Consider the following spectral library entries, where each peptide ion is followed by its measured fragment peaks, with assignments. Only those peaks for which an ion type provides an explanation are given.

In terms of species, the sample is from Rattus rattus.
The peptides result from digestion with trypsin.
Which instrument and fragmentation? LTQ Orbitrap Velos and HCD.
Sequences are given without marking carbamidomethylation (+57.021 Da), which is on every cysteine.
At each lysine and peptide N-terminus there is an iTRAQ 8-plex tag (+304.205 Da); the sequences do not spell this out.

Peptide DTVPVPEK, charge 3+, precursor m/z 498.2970
1) 169.13  445 [internal-VP-CO]
2) 197.13  82 [internal-VP]
3) 199.11  279 [internal-PE-CO]
4) 227.10  119 [internal-PE]
5) 305.21  101 [intact tag]
6) 339.21  228 [y(3)^2]
7) 420.24  920 [b(1)]
8) 451.31  624 [y(1)]
9) 493.29  158 [a(2)]
10) 503.27  634 [b(2)-H2O]
11) 521.28  999 [b(2)]
12) 562.35  138 [y(2)-H2O]
13) 580.36  373 [y(2)]
14) 592.36  330 [a(3)]
15) 602.34  303 [b(3)-H2O]
16) 620.35  850 [b(3)]
17) 677.41  407 [y(3)]
18) 717.40  47 [b(4)]
19) 816.48  165 [b(5)]
Conf.: 99%